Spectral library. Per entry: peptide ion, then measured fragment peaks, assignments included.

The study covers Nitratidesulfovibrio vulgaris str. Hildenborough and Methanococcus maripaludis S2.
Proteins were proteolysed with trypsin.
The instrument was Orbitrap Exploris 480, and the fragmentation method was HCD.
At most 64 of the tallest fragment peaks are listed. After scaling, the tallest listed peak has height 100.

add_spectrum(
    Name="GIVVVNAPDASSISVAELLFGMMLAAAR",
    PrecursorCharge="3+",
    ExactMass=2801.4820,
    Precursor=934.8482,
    masses=[820.422, 967.491, 888.508, 686.430, 369.251, 1080.572, 270.182, 653.402, 817.469, 763.397, 175.120, 129.103, 388.232, 987.570, 120.081, 632.358, 468.321, 687.421, 501.316, 317.195, 1393.729, 136.076, 1193.654, 636.372, 696.384, 201.125, 926.013, 201.088, 554.332, 924.447, 1322.720, 740.905, 159.093, 1114.525, 834.435, 944.408, 143.119, 729.360, 147.113, 1068.531, 1101.618, 806.469, 1112.660, 1142.556, 1070.538, 242.150, 1097.536, 274.189, 1183.658, 890.496, 970.512, 387.273, 516.323, 1100.657, 929.483, 300.156, 646.848, 783.385, 215.140, 939.449, 1173.587, 1028.508, 341.258, 326.211],
    heights=[100.0, 97.9, 47.9, 42.1, 41.2, 40.7, 34.8, 30.1, 28.9, 27.8, 26.0, 25.9, 25.3, 23.9, 21.2, 20.7, 19.7, 19.1, 18.9, 18.1, 17.7, 15.7, 14.6, 14.1, 13.3, 12.1, 12.0, 11.6, 11.5, 11.2, 10.7, 10.5, 9.9, 9.7, 9.7, 9.7, 9.6, 9.5, 9.4, 9.4, 9.3, 9.3, 9.2, 8.9, 8.9, 8.8, 8.8, 8.7, 8.7, 8.7, 8.6, 8.5, 8.5, 8.4, 8.3, 8.3, 8.1, 8.1, 7.6, 7.5, 7.5, 7.4, 7.4, 7.3],
    ann=["y8", "y9", "", "", "b4", "y10", "b3", "b7", "", "y7", "y1", "", "y4", "", "imm(F)", "y6", "b5", "", "y5", "y3", "y13", "", "y11", "b7-17", "", "int(SI)", "", "int(AE)", "", "", "", "", "", "", "", "", "a2", "", "", "", "", "", "", "", "", "", "", "", "", "", "", "", "", "", "", "int(VAE)", "", "", "", "", "", "", "a4", ""]
)
Assignment confidence: 90%

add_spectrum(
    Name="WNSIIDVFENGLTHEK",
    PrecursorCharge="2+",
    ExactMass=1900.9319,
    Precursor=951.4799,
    masses=[1288.623, 1074.525, 1401.706, 388.162, 370.152, 301.130, 159.092, 358.214, 633.363, 677.368, 483.235, 284.103, 457.286, 798.413, 927.454, 1173.591, 245.129, 129.102, 413.216, 514.261, 776.440, 456.226, 928.445, 684.368, 1601.815, 214.098, 943.467, 120.081, 564.281, 371.140, 780.428, 501.245, 315.169, 942.964, 484.227, 353.126, 455.242, 558.327, 649.373, 629.362, 201.124, 801.415, 530.301, 1514.782, 1271.603, 758.426, 659.361, 173.128, 473.252, 429.237, 1201.654, 136.076, 611.358, 748.438, 110.072, 417.216, 438.216, 217.135, 615.344, 1270.617, 729.358, 712.342, 540.315, 414.227],
    heights=[100.0, 92.8, 86.2, 67.0, 65.2, 64.8, 61.1, 60.3, 57.0, 45.1, 42.9, 40.7, 40.4, 38.0, 35.2, 34.4, 31.6, 31.2, 31.2, 29.1, 27.1, 26.8, 25.0, 23.8, 23.0, 21.1, 21.0, 20.1, 19.8, 19.6, 19.6, 16.9, 16.5, 16.2, 16.1, 16.1, 15.8, 15.7, 15.5, 15.3, 15.1, 14.0, 13.8, 13.7, 13.6, 13.6, 13.6, 13.0, 12.1, 12.0, 11.6, 11.5, 11.1, 10.8, 10.8, 10.6, 10.6, 10.1, 9.9, 9.9, 9.7, 9.6, 9.2, 9.1],
    ann=["y11", "y9", "y12", "b3", "b3-18", "b2", "imm(W)", "", "", "", "b4-18", "b2-17", "", "y7", "y8", "y10", "", "y1-18", "y3", "y4", "", "", "", "y6", "y14", "", "prec-17^2+ M+1", "imm(F)", "", "b3-17", "", "b4", "int(NSI)", "prec-17^2+", "", "", "", "", "", "", "int(SI)", "y14^2+", "", "y13", "y11-17", "", "", "int(SI-28)", "a4", "int(SIID)", "", "", "", "", "imm(H)", "", "", "", "", "y11-18", "b6", "", "", ""]
)
Assignment confidence: 99%

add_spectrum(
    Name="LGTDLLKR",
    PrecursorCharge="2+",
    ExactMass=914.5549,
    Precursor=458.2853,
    masses=[802.480, 401.743, 644.409, 745.457, 529.383, 373.233, 449.281, 392.738, 416.299, 171.113, 175.119, 364.227, 784.468, 248.161, 303.215, 143.118, 387.188, 322.709, 440.770, 171.150, 718.401, 129.103, 369.177, 440.280, 272.161, 472.277, 265.196, 312.193, 159.077, 384.228, 217.083, 256.093, 274.103, 500.270, 817.480, 211.145, 183.149, 226.156, 727.443, 482.260, 199.072, 286.188, 627.384, 427.268, 131.082, 254.151, 147.113, 330.165, 230.150, 199.145, 383.731, 355.720, 362.211, 355.223, 759.457, 229.119, 450.656, 359.192, 436.272, 361.243, 812.465, 512.354, 454.268, 141.067],
    heights=[100.0, 63.9, 41.7, 40.2, 36.6, 36.5, 35.0, 28.5, 27.1, 22.9, 22.9, 19.9, 16.2, 14.0, 12.8, 9.9, 9.3, 7.6, 6.9, 6.4, 6.3, 5.4, 5.3, 5.3, 5.1, 5.1, 4.6, 3.8, 3.8, 3.6, 3.5, 3.5, 3.4, 3.2, 3.2, 3.2, 3.1, 2.8, 2.6, 2.5, 2.3, 2.2, 2.1, 2.0, 2.0, 1.9, 1.9, 1.9, 1.8, 1.7, 1.7, 1.7, 1.6, 1.6, 1.6, 1.5, 1.5, 1.5, 1.5, 1.5, 1.4, 1.4, 1.4, 1.4],
    ann=["y7", "y7^2+", "y5", "y6", "y4", "y6^2+", "prec-18^2+", "y7-18^2+", "y3", "b2", "y1", "y6-18^2+", "y7-18", "", "y2", "a2", "b4", "y5^2+", "", "", "", "", "b4-18", "", "b3", "a5", "y4^2+", "", "int(GT)", "", "int(TD)", "int(GTD-18)", "int(GTD)", "b5", "", "", "", "", "y6-18", "b5-18", "int(TD-18)", "y2-17", "y5-17", "", "int(GT-28)", "b3-18", "", "int(TDL)", "", "", "", "", "", "", "", "int(DL)", "", "a4", "", "", "", "y4-17", "", "int(GT-18)"]
)
Assignment confidence: 99%

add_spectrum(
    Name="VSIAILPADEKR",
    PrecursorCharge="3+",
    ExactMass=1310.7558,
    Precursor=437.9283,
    masses=[715.376, 358.192, 185.129, 828.461, 414.734, 272.163, 173.129, 159.114, 157.134, 384.659, 298.214, 187.108, 618.322, 1012.582, 175.119, 201.124, 446.220, 941.548, 385.244, 130.066, 199.182, 303.215, 547.283, 506.797, 371.237, 539.795, 282.182, 432.261, 472.291, 429.276, 129.103, 191.103, 357.253, 543.326, 169.098, 227.177, 367.236, 205.110, 685.371, 159.093, 698.350, 253.192, 141.103, 172.073, 348.668, 300.194, 549.316, 553.385, 384.168, 471.278, 657.367, 639.349, 431.886, 120.081, 541.268, 700.459, 413.167, 786.415, 353.218, 697.361, 243.110, 605.380, 718.465, 499.290],
    heights=[100.0, 47.1, 24.3, 22.4, 15.2, 13.3, 13.0, 12.2, 11.0, 10.6, 10.4, 10.1, 9.5, 9.1, 8.5, 8.0, 7.7, 7.5, 7.5, 5.7, 5.5, 5.4, 5.2, 5.0, 4.9, 4.9, 4.8, 4.7, 4.5, 4.4, 4.1, 3.3, 3.0, 3.0, 3.0, 2.7, 2.6, 2.6, 2.5, 2.5, 2.4, 2.4, 2.2, 2.2, 2.2, 2.0, 1.9, 1.9, 1.9, 1.8, 1.8, 1.7, 1.7, 1.6, 1.5, 1.5, 1.5, 1.5, 1.5, 1.4, 1.4, 1.4, 1.3, 1.3],
    ann=["y6", "y6^2+", "int(IA)", "y7", "y7^2+", "int(SIA)", "int(SI-28)", "a2", "int(IA-28)", "", "int(IAI)", "b2", "y5", "y9", "y1", "int(SI)", "", "y8", "int(SIAI)", "", "int(IL-28)", "y2", "y4", "y9^2+", "", "", "b3-18", "y3", "", "", "", "", "", "", "b2-18", "int(IL)", "", "", "", "", "y6-17", "", "", "", "", "b3", "", "", "", "y8^2+", "", "", "", "", "", "", "int(PADE)", "", "b4-18", "y6-18", "", "", "", ""]
)
Assignment confidence: 99%

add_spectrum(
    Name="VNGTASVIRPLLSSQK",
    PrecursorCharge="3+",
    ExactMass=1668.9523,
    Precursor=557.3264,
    masses=[728.929, 785.950, 649.894, 777.441, 614.376, 147.113, 129.103, 700.417, 768.437, 279.135, 711.348, 593.821, 214.119, 197.093, 449.237, 719.928, 772.456, 886.464, 888.506, 521.324, 169.098, 690.341, 570.863, 1041.648, 776.944, 443.737, 327.167, 778.321, 720.421, 799.426, 130.087, 778.839, 258.145, 240.136, 362.205, 695.394, 678.874, 585.312, 117.103, 685.397, 143.118, 275.172, 791.446, 186.125, 545.647, 1227.750, 169.135, 101.071, 1182.698, 197.129, 928.565, 548.809, 439.062, 257.162, 1095.666, 681.394, 1298.801, 733.917, 127.087, 529.280, 1024.630, 1008.619, 641.382, 271.141],
    heights=[100.0, 79.2, 64.0, 42.0, 40.0, 23.9, 22.4, 21.5, 21.5, 20.1, 16.7, 15.7, 14.7, 14.4, 13.1, 12.7, 12.7, 12.4, 12.0, 11.8, 11.8, 11.5, 10.9, 9.9, 9.9, 9.7, 9.4, 9.4, 8.8, 8.7, 8.5, 8.5, 8.4, 7.9, 7.8, 7.8, 7.5, 6.8, 6.6, 6.5, 6.5, 6.4, 6.3, 6.2, 6.2, 6.0, 5.7, 5.6, 5.6, 5.4, 5.4, 5.3, 5.1, 4.9, 4.9, 4.8, 4.8, 4.8, 4.7, 4.6, 4.5, 4.4, 4.4, 4.4],
    ann=["y14^2+", "y15^2+", "y12^2+", "y15-17^2+", "y11^2+", "y1", "y1-18", "y13^2+", "", "", "", "", "b2", "b2-17", "y4", "y14-18^2+", "y7", "", "", "y9^2+", "", "", "y10^2+", "y9", "y15-18^2+", "", "", "", "y14-17^2+", "", "y1-17", "", "y2-17", "", "y3", "", "", "", "", "", "", "y2", "", "a2", "", "y11", "", "imm(Q)", "", "", "y8", "", "", "y2-18", "", "", "", "", "", "", "", "", "y12-17^2+", "b3"]
)
Assignment confidence: 99%